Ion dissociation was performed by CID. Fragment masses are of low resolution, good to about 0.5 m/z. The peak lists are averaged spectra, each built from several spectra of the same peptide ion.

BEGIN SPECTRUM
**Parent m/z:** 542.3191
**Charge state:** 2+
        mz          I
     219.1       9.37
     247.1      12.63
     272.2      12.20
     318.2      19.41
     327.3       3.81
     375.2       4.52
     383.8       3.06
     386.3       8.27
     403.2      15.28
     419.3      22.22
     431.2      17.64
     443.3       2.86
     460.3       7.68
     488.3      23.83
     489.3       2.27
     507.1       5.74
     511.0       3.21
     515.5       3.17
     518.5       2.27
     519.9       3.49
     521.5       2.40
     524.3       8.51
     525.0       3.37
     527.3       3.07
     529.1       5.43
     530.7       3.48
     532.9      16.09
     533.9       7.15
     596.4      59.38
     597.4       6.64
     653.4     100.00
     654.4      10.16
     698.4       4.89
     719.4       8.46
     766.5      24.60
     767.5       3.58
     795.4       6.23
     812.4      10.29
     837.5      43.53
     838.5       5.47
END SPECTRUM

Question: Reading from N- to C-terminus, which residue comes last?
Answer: Residue: arginine (R).

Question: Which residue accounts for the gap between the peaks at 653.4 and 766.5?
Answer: Observed 113.1, residue mass 113.1, matched to leucine or isoleucine (L/I).

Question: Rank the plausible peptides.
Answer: FVALGPLNPR [high, 99%]

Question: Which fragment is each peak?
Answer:
a2: 219.1
b2: 247.1
y2: 272.2
b3: 318.2
y6²⁺: 327.3
y7²⁺: 383.8
y3: 386.3
a4: 403.2
y8²⁺: 419.3
b4: 431.2
b5: 488.3
b5 iso1: 489.3
y5: 596.4
y5 iso1: 597.4
y6: 653.4
y6 iso1: 654.4
b7: 698.4
y7: 766.5
y7 iso1: 767.5
b8-NH3: 795.4
b8: 812.4
y8: 837.5
y8 iso1: 838.5

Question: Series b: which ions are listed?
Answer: b2, b3, b4, b5, b7 and b8.

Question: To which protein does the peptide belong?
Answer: Pyruvate carboxylase (pyr1, Q9UUE1), residues 1066 to 1075.